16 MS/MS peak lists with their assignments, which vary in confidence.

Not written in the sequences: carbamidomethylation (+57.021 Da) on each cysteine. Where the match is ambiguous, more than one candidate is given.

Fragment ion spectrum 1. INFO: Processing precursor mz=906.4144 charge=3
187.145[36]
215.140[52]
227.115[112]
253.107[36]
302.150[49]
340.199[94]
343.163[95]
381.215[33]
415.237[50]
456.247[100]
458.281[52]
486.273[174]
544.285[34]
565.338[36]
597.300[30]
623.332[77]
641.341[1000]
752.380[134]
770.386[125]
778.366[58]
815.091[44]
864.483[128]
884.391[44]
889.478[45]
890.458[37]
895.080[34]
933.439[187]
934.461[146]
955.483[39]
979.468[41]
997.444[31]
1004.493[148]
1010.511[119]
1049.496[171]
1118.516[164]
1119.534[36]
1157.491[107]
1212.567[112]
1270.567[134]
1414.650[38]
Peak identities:
* 187.145 = a2
* 215.140 = b2
* 227.115 = y2
* 302.150 = int PGF
* 340.199 = y3
* 415.237 = int PGFL
* 486.273 = int PGFLA
* 544.285 = y5
* 641.341 = y6
* 752.380 = y7-H2O
* 770.386 = y7
* 884.391 = b17-NH3++
* 933.439 = y8
* 1004.493 = y9
* 1049.496 = b10
* 1118.516 = y10
* 1212.567 = b11
Leading candidate: LTQDKGGYDAYGGSWNAYEPGFLAH - 90%

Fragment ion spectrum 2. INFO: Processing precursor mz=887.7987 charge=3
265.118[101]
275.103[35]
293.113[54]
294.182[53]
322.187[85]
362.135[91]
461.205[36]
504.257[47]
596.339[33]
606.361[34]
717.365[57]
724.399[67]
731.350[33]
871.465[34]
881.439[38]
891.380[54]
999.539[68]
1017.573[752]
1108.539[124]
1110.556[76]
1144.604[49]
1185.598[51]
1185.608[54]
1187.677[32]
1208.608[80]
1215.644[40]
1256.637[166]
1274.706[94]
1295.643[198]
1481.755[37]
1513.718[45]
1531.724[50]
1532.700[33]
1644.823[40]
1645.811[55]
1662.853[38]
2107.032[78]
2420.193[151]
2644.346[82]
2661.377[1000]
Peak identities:
* 294.182 = y2
* 596.339 = int PAKDAI
* 606.361 = y5
* 999.539 = b9
* 1017.573 = y9
* 1110.556 = y21++
* 1185.598 = b11
* 1187.677 = y11
* 1256.637 = b12
* 1274.706 = y12
* 1513.718 = b15-H2O
* 1531.724 = b15
* 1644.823 = b16
* 1645.811 = y16-NH3
* 1662.853 = y16
* 2107.032 = y20
* 2420.193 = y23
* 2661.377 = parent
Leading candidate: KLAELSEDLGEAMSGIPAKDAIQFK - 99%

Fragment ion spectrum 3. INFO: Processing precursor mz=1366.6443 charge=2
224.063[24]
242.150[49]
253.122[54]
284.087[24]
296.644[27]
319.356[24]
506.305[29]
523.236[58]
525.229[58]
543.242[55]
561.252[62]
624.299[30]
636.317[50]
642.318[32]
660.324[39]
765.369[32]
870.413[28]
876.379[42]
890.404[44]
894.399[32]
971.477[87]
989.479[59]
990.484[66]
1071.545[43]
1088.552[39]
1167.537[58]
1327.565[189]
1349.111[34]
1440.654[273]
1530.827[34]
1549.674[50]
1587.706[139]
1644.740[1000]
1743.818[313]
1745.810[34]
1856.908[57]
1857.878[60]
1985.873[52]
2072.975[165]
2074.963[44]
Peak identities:
* 523.236 = y5
* 543.242 = b6-H2O
* 561.252 = b6
* 636.317 = y6
* 642.318 = b7-H2O
* 660.324 = b7
* 765.369 = y7
* 876.379 = b9
* 894.399 = y8
* 971.477 = b10-H2O
* 989.479 = b10
* 990.484 = b10 isotope
* 1088.552 = b11
* 1167.537 = y11
* 1327.565 = y12
* 1440.654 = y13
* 1587.706 = y14
* 1644.740 = y15
* 1743.818 = y16
* 1856.908 = y17
* 2072.975 = y19
Leading candidate: VGSTSEVSELVGFLCTTAEELSDSSK - 99%

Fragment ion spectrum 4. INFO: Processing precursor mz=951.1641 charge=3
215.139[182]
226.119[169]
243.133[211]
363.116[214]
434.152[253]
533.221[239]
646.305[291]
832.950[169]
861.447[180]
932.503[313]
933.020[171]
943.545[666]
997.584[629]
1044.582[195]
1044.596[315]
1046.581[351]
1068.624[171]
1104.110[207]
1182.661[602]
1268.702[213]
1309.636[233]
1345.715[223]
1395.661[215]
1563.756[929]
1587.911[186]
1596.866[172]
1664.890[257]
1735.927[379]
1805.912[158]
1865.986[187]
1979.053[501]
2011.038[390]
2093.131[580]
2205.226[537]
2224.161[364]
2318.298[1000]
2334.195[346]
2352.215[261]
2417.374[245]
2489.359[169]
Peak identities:
* 861.447 = y8
* 932.503 = y9
* 1596.866 = y16
* 2011.038 = y19
* 2224.161 = y21
* 2334.195 = b22-NH3
* 2352.215 = y22
Leading candidate: LGDTLQNVYNHPGLLGNLACTVSPAVK - 60%; or other - 40%

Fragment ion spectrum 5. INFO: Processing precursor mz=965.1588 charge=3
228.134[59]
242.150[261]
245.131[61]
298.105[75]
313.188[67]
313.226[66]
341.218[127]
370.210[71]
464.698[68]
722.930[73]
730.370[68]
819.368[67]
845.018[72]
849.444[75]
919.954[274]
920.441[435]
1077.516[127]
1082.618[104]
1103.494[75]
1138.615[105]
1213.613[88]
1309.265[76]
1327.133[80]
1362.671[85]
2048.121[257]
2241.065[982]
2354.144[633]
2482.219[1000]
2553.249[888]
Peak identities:
* 228.134 = int VAG
* 242.150 = b3
* 313.188 = int AAVA
* 313.226 = a4
* 341.218 = b4
* 730.370 = y7-H2O
* 919.954 = y17++
* 1077.516 = y20++
* 2241.065 = y21
* 2354.144 = y22
* 2482.219 = y24
* 2553.249 = y25
Leading candidate: VAAVAGAISSLDNPGFTWFGLASEGGSRR - 90%

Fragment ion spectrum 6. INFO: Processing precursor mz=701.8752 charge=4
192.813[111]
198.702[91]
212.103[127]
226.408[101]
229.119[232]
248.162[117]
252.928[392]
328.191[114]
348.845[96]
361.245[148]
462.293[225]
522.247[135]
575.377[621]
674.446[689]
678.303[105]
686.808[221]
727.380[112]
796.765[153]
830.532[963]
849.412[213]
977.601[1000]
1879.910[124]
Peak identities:
* 248.162 = y2
* 361.245 = y3
* 462.293 = y4
* 575.377 = y5
* 674.446 = y6
* 678.303 = b13-NH3++
* 686.808 = b13++
* 727.380 = b7
* 830.532 = y8
* 977.601 = y9
Leading candidate: LKGDQGQEDAMQAIQTLFGVVLTITK - 90%

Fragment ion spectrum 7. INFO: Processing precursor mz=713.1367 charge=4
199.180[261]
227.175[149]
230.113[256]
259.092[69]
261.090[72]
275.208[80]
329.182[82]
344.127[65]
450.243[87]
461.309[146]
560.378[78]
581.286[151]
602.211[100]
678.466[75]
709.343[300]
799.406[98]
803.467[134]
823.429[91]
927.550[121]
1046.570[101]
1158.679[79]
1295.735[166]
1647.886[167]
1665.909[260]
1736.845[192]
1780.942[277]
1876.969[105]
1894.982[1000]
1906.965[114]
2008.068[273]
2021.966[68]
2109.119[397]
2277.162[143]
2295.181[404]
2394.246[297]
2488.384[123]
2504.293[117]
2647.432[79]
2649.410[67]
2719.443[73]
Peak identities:
* 199.180 = a2
* 227.175 = b2
* 230.113 = int TQ
* 275.208 = y2
* 329.182 = int TQV
* 461.309 = y4
* 560.378 = y5
* 803.467 = y7
* 1158.679 = y10
* 1295.735 = y11
* 1665.909 = y14
* 1780.942 = y15
* 1876.969 = y16-H2O
* 1894.982 = y16
* 2008.068 = y17
* 2109.119 = y18
* 2277.162 = y20-H2O
* 2295.181 = y20
* 2394.246 = y21
* 2504.293 = y22-H2O
Leading candidate: LLTQVGETLNDEQLHELINEVSVKK - 99%

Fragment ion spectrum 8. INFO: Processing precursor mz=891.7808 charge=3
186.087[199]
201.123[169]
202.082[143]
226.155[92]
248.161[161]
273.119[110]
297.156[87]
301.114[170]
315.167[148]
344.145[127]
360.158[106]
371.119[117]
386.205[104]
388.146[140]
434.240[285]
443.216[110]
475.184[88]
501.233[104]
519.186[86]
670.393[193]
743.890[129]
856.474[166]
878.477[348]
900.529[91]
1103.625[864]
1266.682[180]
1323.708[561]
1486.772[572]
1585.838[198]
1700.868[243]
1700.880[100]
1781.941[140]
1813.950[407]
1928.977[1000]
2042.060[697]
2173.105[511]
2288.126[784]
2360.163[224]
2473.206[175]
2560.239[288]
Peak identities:
* 186.087 = int NA
* 201.123 = b2
* 202.082 = int SN
* 226.155 = int PK
* 248.161 = y2
* 273.119 = int SNA
* 297.156 = b3-H2O
* 301.114 = int NAD
* 315.167 = b3
* 344.145 = int DID
* 360.158 = int DMI
* 386.205 = b4
* 388.146 = int SNAD
* 434.240 = y3
* 443.216 = int DIDV
* 475.184 = int DMID
* 501.233 = b5
* 670.393 = int PKPTFV
* 743.890 = y12++
* 878.477 = y7
* 1103.625 = y9
* 1266.682 = y10
* 1323.708 = y11
* 1486.772 = y12
* 1585.838 = y13
* 1700.868 = y14
* 1813.950 = y15
* 1928.977 = y16
* 2042.060 = y17
* 2173.105 = y18
* 2288.126 = y19
* 2473.206 = y21
* 2560.239 = y22
Leading candidate: ISNADMIDIDVYGYPKPTFVWTK - 99%

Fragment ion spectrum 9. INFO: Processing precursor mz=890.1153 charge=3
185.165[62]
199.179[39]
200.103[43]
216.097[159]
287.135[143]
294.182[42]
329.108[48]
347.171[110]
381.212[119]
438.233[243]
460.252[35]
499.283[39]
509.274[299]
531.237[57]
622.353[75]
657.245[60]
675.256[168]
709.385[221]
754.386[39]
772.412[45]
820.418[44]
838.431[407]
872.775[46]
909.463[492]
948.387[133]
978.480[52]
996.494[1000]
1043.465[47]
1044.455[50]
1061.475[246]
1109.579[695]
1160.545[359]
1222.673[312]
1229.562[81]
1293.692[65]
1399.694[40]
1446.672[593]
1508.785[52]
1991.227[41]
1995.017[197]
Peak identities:
* 200.103 = int QA
* 216.097 = int SQ
* 287.135 = int SQA
* 294.182 = y2
* 329.108 = b4-H2O
* 381.212 = y3
* 438.233 = y4
* 509.274 = y5
* 622.353 = y6
* 657.245 = b8-H2O
* 675.256 = b8
* 709.385 = y7
* 820.418 = y8-H2O
* 838.431 = y8
* 909.463 = y9
* 948.387 = b11
* 978.480 = y10-H2O
* 996.494 = y10
* 1043.465 = b12-H2O
* 1061.475 = b12
* 1109.579 = y11
* 1160.545 = b13
* 1222.673 = y12
* 1229.562 = b14-H2O
* 1293.692 = y13
* 1446.672 = b16
* 1508.785 = y15
Leading candidate: DGSSGDGVTTALVSQALLSAESIAGSFK - 99%

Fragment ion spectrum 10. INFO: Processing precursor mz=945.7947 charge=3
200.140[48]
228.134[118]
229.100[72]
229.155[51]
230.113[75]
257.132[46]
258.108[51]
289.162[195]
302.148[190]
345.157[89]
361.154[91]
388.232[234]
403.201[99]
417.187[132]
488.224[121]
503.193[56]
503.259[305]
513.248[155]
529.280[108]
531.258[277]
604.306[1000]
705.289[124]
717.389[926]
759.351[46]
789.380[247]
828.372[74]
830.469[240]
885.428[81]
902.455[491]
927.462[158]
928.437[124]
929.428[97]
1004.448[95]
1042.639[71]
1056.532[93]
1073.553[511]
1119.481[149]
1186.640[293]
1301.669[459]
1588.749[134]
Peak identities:
* 200.140 = int NL-CO
* 228.134 = int NL
* 229.100 = int PM
* 230.113 = int TQ
* 289.162 = y2
* 361.154 = int MTQ
* 388.232 = y3
* 403.201 = b4
* 503.193 = int CNLD
* 503.259 = y4
* 513.248 = b5-H2O
* 531.258 = b5
* 604.306 = y5
* 717.389 = y6
* 759.351 = b7
* 828.372 = b8-H2O
* 830.469 = y7
* 928.437 = b9-NH3
* 1056.532 = y9-NH3
* 1073.553 = y9
* 1186.640 = y10
* 1301.669 = y11
Leading candidate: VAMTQPMSVTTCNLDLENLITDVNR - 99%

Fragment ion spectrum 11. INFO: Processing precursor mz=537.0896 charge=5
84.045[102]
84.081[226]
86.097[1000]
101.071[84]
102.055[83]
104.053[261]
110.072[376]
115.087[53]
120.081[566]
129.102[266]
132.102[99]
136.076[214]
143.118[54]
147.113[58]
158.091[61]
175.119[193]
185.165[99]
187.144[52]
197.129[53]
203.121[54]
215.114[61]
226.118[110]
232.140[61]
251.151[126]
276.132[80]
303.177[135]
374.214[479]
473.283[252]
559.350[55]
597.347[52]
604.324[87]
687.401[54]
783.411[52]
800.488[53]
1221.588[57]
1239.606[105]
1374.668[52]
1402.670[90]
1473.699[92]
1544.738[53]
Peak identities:
* 84.045 = immonium E-H2O
* 86.097 = immonium L/I
* 102.055 = immonium E
* 110.072 = immonium H
* 120.081 = immonium F
* 158.091 = y1-NH3
* 175.119 = y1
* 251.151 = int HL
* 276.132 = b5++
* 597.347 = y5
* 604.324 = b11++
* 783.411 = y7
Leading candidate: NDAHLPFLVLSSAHSPLVGEHTIAR - 60%; or other - 40%

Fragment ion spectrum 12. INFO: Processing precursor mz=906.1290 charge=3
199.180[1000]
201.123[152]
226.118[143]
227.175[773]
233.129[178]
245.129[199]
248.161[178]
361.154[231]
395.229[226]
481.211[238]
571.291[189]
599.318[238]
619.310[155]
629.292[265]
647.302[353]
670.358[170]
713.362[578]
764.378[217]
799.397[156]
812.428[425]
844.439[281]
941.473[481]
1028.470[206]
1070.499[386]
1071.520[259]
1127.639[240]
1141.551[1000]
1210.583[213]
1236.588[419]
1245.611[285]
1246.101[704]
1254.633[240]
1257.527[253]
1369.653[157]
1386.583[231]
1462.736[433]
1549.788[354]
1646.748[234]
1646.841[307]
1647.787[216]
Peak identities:
* 199.180 = a2
* 227.175 = b2
* 248.161 = y2
* 395.229 = y3
* 599.318 = y5
* 619.310 = y11-NH3++
* 713.362 = y6
* 812.428 = y7
* 941.473 = y8
* 1070.499 = y9
* 1127.639 = b11
* 1141.551 = y10
* 1236.588 = y23-H2O++
* 1245.611 = y23++
* 1254.633 = y11
* 1369.653 = y12
* 1462.736 = b14
* 1646.748 = y15
* 1646.841 = b16
Leading candidate: ILASDTLDKIGGYDIAEEVNGFFTK - 99%

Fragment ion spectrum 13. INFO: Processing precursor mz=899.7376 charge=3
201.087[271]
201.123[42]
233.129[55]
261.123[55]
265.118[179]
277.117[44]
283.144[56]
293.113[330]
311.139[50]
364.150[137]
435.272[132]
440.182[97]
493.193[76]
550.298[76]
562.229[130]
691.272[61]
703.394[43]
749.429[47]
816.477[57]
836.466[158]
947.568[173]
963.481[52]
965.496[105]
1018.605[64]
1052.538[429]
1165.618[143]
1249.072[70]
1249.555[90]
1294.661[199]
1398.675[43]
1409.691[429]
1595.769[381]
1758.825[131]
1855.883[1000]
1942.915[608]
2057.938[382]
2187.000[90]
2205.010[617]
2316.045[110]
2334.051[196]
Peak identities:
* 201.087 = b2
* 201.123 = int IS
* 233.129 = int PY-CO
* 261.123 = int PY
* 265.118 = int EY-CO
* 277.117 = int EF
* 293.113 = int EY
* 364.150 = b3
* 435.272 = y3
* 440.182 = int YEF
* 493.193 = b4
* 550.298 = y4
* 562.229 = int PYWD
* 691.272 = int PYWDE
* 749.429 = y6
* 836.466 = y7
* 965.496 = y8
* 1052.538 = y9
* 1165.618 = y10
* 1249.072 = y20++
* 1294.661 = y11
* 1409.691 = y12
* 1595.769 = y13
* 1758.825 = y14
* 1855.883 = y15
* 1942.915 = y16
* 2057.938 = y17
* 2187.000 = y18-H2O
* 2205.010 = y18
* 2316.045 = y19-H2O
* 2334.051 = y19
Leading candidate: AEYEFDSPYWDEISESAKDFIR - 99%

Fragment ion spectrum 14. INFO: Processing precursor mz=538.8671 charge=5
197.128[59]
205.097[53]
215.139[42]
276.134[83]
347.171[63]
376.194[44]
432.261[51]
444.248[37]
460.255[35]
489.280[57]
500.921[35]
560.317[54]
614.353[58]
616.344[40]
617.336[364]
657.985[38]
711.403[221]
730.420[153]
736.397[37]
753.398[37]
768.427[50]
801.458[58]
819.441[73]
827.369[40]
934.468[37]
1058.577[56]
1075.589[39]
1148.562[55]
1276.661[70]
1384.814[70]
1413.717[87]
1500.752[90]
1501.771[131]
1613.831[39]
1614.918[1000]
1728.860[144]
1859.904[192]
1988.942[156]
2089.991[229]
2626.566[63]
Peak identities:
* 215.139 = a2
* 500.921 = y14+++
* 819.441 = y8
* 934.468 = y9
* 1148.562 = y11
* 1276.661 = y12
* 1413.717 = y13
* 1500.752 = y14
* 1613.831 = y15
* 1728.860 = y16
* 1859.904 = y17
* 1988.942 = y18
* 2089.991 = y19
Leading candidate: ELSSALTEMDISHKVDDSSGSIGRR - 90%

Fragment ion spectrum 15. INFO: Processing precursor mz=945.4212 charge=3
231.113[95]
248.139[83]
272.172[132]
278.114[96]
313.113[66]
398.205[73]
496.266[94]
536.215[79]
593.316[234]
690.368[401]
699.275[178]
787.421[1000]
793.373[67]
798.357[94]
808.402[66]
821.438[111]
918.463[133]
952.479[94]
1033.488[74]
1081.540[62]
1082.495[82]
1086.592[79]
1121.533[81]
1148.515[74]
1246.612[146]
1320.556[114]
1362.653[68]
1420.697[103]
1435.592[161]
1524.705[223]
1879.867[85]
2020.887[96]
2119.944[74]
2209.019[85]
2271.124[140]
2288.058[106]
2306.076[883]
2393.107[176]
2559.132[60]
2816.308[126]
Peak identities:
* 248.139 = a2
* 278.114 = int YN
* 496.266 = y4
* 536.215 = b4-NH3
* 593.316 = y5
* 690.368 = y6
* 699.275 = b5-NH3
* 787.421 = y7
* 918.463 = y8
* 1033.488 = y9
* 1082.495 = b9-H2O
* 1148.515 = y10
* 1320.556 = y12
* 1435.592 = y13
* 2559.132 = y22
Leading candidate: QFYNYVVADWLDGDDDMPPPPHSR - 90%

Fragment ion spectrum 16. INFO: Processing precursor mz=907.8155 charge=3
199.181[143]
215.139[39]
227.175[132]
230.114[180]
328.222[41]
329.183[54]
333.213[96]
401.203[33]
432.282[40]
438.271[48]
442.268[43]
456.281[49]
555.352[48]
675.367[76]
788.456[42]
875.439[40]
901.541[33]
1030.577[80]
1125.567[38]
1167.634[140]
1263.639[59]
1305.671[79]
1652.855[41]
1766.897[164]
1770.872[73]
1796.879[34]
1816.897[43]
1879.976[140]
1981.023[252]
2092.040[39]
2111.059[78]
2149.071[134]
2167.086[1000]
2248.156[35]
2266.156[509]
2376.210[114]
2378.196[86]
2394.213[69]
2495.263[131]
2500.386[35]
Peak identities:
* 199.181 = a2
* 215.139 = int LT
* 227.175 = b2
* 230.114 = int TQ
* 328.222 = b3
* 329.183 = y6-H2O++
* 333.213 = y3
* 401.203 = int GETL
* 432.282 = y4
* 438.271 = b4-H2O
* 442.268 = y8-H2O++
* 456.281 = b4
* 555.352 = b5
* 675.367 = y6
* 788.456 = y7
* 875.439 = y15-NH3++
* 901.541 = y8
* 1030.577 = y9
* 1167.634 = y10
* 1652.855 = y14
* 1766.897 = y15
* 1879.976 = y16
* 1981.023 = y17
* 2092.040 = y18-H2O
* 2149.071 = y19-H2O
* 2167.086 = y19
* 2248.156 = y20-H2O
* 2266.156 = y20
* 2376.210 = y21-H2O
* 2394.213 = y21
* 2495.263 = y22
Leading candidate: LLTQVGETLNDEQLHELINEVSVK - 99%

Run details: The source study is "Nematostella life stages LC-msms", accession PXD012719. The sample was taken from Nematostella vectensis. The peptides come from proteins digested with trypsin. The instrument used was Q Exactive. Charge deconvolution was applied to those fragments whose charge was readable.